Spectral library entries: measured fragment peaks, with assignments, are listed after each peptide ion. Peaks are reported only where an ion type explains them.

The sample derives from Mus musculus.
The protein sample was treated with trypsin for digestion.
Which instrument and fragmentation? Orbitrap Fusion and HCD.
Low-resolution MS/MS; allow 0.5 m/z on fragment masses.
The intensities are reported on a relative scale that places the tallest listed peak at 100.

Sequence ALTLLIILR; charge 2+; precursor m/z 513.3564
[157.0,100] = a2 or y1-H2O,
[175.1,17] = y1,
[185.1,37] = b2,
[268.2,27] = b3-H2O,
[271.2,8] = y2-NH3,
[286.2,15] = b3,
[381.1,11] = b4-H2O,
[384.3,5] = y3-NH3,
[399.2,6] = b4,
[401.3,26] = y3,
[402.3,5] = y3 isotope,
[468.9,5] = y8-H2O++,
[494.3,5] = b5-H2O,
[627.5,74] = y5,
[628.5,31] = y5 isotope,
[740.6,34] = y6,
[741.7,15] = y6 isotope,
[841.6,56] = y7,
[842.5,37] = y7 isotope,
[851.8,5] = b8
Match probability: 0.99

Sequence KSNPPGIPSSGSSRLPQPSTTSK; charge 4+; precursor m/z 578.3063
[129.2,26] = y1-H2O,
[147.1,7] = y1,
[234.2,6] = y2,
[291.4,4] = b6++,
[330.3,7] = b3,
[335.1,6] = y3,
[539.8,98] = y16+++,
[581.3,40] = b6,
[620.2,25] = y6,
[673.5,35] = y13++,
[694.4,57] = b7,
[695.4,34] = b7 isotope,
[717.0,85] = y14++,
[751.6,22] = y15-H2O++,
[760.7,100] = y15++,
[800.1,27] = y16-H2O++,
[809.1,43] = y16++,
[845.5,6] = y8
Match probability: 0.98

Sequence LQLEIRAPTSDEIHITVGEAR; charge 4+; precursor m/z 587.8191
[157.0,11] = y1-H2O,
[175.1,8] = y1,
[225.1,20] = b2-NH3,
[242.1,34] = b2,
[246.2,22] = y2,
[432.2,17] = y4,
[441.9,42] = y8++,
[498.3,11] = y9++,
[555.5,12] = b10++,
[632.3,50] = y6,
[633.4,21] = y6 isotope,
[665.6,33] = y18+++,
[703.2,100] = y19+++,
[733.8,19] = b13++,
[745.5,44] = y7,
[824.6,6] = b7,
[882.5,13] = y8,
[883.5,8] = y8 isotope,
[1336.7,3] = b12-NH3,
[1353.7,5] = b12,
[1354.7,4] = b12 isotope
Match probability: 0.99

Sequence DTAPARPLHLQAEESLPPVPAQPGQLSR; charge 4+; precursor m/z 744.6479
[329.4,7] = y6++,
[355.1,13] = b7++,
[429.1,11] = y8++,
[477.5,78] = y9++,
[560.5,7] = y5,
[601.1,19] = b11++,
[624.0,44] = y12++,
[657.4,58] = y6,
[658.4,18] = y6 isotope,
[700.8,14] = b13++,
[765.6,15] = b14++,
[785.5,16] = y7,
[800.1,57] = b15-H2O++,
[856.7,100] = y8,
[857.6,44] = y8 isotope,
[865.6,65] = b16++,
[914.2,15] = b17++,
[953.5,72] = y9,
[954.5,38] = y9 isotope,
[1012.3,38] = b19++,
[1149.6,6] = y11,
[1150.7,5] = y11 isotope,
[1729.8,10] = b16,
[1730.8,8] = b16 isotope
Match probability: 0.98